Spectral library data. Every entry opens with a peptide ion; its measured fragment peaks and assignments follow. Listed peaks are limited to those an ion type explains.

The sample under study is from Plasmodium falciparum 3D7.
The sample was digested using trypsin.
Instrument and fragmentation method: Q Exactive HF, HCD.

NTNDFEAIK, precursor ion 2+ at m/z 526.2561
86.10|100 imm L/I
147.11|73 y1
84.08|56 imm K-NH3
129.10|55 y1-H2O
88.04|52 imm D
130.09|47 y1-NH3
87.06|41 a1
188.10|40 a2
120.08|39 imm F
331.23|33 y3
74.06|31 imm T
836.41|22 y7
84.04|22 imm E-H2O
216.10|22 b2
722.37|21 y6
260.20|21 y2
102.06|19 imm E
460.28|18 y4
607.34|18 y5
348.16|16 int(FEA)
463.18|13 int(DFEA)
392.14|10 int(DFE)
198.09|9 b2-H2O
506.19|8 int(NDFE)
199.07|8 b2-NH3
442.27|8 y4-H2O
377.15|7 int(NDF)
819.39|7 y7-NH3
Confidence: 0.99

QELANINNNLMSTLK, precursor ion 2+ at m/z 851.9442
1034.53|100 y9
354.17|89 b3-NH3
258.11|69 b2
147.11|57 y1
240.10|55 b2-H2O
230.11|54 a2
1261.65|49 y11
129.10|48 y1-H2O
448.27|45 y4
299.17|40 int(LAN)
371.19|40 b3
353.18|39 b3-H2O
130.09|34 y1-NH3
579.31|32 y5
260.20|31 y2
241.08|28 b2-NH3
692.40|27 y6
1147.62|26 y10
424.22|19 b4-H2O
229.09|18 int(NN)
Confidence: 0.99

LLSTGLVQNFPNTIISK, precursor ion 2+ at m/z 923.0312
772.45|100 y7
234.14|66 y2
199.18|62 a2
347.23|47 y3
919.53|46 y8
1260.69|40 y11
426.23|40 int(PNTI)
227.18|38 b2
313.15|37 int(PNT)
1144.60|37 y10-NH3
1161.62|34 y10
359.19|31 int(LSTG)
272.16|30 int(TGL)
1033.56|28 y9
129.10|24 y1-H2O
454.27|23 b5-H2O
228.10|21 int(STG-H2O)
444.28|19 a5
147.11|19 y1
539.31|19 int(PNTII)
216.13|18 y2-H2O
246.11|17 int(STG)
472.27|17 b5
314.21|16 b3
398.24|15 int(GLVQ)
460.31|15 y4
212.10|14 int(PN)
295.14|13 int(PNT-H2O)
130.09|12 y1-NH3
254.15|12 int(TGL-H2O)
296.20|11 b3-H2O
228.14|11 int(VQ)
Confidence: 0.99

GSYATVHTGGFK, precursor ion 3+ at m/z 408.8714
136.08|100 imm Y
129.10|40 y1-H2O
110.07|37 imm H
120.08|25 imm F
147.11|25 y1
130.09|21 y1-NH3
646.33|17 y6
509.27|17 y5
173.13|14 int(TV-CO)
207.11|14 int(YA-CO)
117.07|14 a2
323.67|9 y6 2+
145.06|9 b2
745.39|6 y7
201.12|6 int(TV)
400.19|6 b8-H2O 2+
423.73|5 y8 2+
237.14|5 int(VH)
314.66|5 y6-H2O 2+
173.09|5 int(AT)
373.21|5 y7 2+
294.18|4 y2
235.11|4 int(YA)
Confidence: 0.99